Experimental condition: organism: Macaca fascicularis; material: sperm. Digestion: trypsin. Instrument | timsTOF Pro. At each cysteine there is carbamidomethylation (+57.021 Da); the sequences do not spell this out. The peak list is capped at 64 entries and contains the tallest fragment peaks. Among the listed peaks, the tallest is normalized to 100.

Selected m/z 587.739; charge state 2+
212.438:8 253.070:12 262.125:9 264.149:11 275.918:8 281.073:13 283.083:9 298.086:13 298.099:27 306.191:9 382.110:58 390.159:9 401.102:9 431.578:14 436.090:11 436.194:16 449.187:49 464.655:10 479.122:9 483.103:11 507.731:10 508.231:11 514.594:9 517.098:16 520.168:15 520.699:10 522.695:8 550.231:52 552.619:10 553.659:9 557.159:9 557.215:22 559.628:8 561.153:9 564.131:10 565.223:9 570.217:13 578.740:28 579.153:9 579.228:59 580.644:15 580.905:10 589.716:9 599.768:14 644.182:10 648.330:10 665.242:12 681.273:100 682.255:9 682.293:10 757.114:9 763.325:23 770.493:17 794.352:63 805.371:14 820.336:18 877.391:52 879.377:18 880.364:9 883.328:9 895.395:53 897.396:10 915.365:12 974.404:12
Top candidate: CHT(-18.01)IMNCTR
Confidence in the match: probable, 90%
Modified residues: dehydration on T3 | Formula: C45H75N17O14S3 | Matched intensity: 36% | Backbone bonds with an ion: 6 of 8 | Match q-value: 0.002 | Order not shown by the fragments: C7-R9
Assignments: y5 at 681.273, y6 at 794.352, p-NH3(2+) at 579.228, y7 at 877.391, y4 at 550.231, p-H2O(2+) at 578.740, b2 at 298.099, y3 at 436.194, y8(2+) isotope at 508.231, y8(2+) at 507.731